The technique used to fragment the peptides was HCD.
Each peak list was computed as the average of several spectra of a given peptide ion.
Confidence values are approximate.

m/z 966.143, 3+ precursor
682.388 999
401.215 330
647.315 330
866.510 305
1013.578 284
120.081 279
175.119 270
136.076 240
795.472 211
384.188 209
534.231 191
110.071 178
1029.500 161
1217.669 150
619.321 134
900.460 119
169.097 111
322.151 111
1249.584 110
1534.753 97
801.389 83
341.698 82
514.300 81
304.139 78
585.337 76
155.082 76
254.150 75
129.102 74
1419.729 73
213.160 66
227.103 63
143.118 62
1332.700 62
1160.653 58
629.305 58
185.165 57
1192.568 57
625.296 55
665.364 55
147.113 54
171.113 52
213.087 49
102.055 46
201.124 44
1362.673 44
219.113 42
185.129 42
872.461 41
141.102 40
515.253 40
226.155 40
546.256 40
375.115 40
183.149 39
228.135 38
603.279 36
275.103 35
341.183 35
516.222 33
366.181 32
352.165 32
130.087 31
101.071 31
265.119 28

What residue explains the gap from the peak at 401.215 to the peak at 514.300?
The interval measures 113.085 and matches leucine or isoleucine (L/I), residue mass 113.084.

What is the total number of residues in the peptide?
The peptide has 27 residues.

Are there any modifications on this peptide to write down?
None.

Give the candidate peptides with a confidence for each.
1. PSHPDIPGVEYGIDSDGFFALPALPER	firm

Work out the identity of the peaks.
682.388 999 y6
401.215 330 y3
647.315 330 b6
866.510 305 y8
1013.578 284 y9
120.081 279 imm(F)
175.119 270 y1
136.076 240 imm(Y)
795.472 211 y7
384.188 209 y3-NH3
534.231 191 b5
110.071 178 imm(H)
1029.500 161 b10
1217.669 150 y11
619.321 134 a6
900.460 119 b9
169.097 111 int PA
322.151 111 b3
1249.584 110 b12
1534.753 97 y14
801.389 83 b8
341.698 82 y6++
514.300 81 y4
304.139 78 b3-H2O
585.337 76 y5
155.082 76 int PG
254.150 75 int PGV
129.102 74 n/a
1419.729 73 y13
213.160 66 n/a
227.103 63 int PE
143.118 62 int GI-CO
1332.700 62 y12
1160.653 58 y10
629.305 58 b6-H2O
185.165 57 n/a
1192.568 57 b11
625.296 55 b12++
665.364 55 y6-NH3
147.113 54 n/a
171.113 52 int GI
213.087 49 int PD
102.055 46 imm(E)
201.124 44 n/a
1362.673 44 b13
219.113 42 int FA
185.129 42 int AL
872.461 41 a9
141.102 40 int PA-CO
515.253 40 b10++
226.155 40 n/a
546.256 40 int PGVEY
375.115 40 int DSDG
183.149 39 n/a
228.135 38 n/a
603.279 36 int PGVEYG
275.103 35 n/a
341.183 35 n/a
516.222 33 b5-H2O
366.181 32 int FFA
352.165 32 int GFF
130.087 31 n/a
101.071 31 n/a
265.119 28 n/a

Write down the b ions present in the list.
b3, b5, b6, b8, b9, b10, b11, b12 and b13.

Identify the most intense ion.
m/z 682.388 is labelled y6, which refers to the last 6 residues (PALPER), charge 1+.

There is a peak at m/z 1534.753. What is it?
The identity of the m/z 1534.753 peak is y14: the last 14 residues (DSDGFFALPALPER), charge 1+.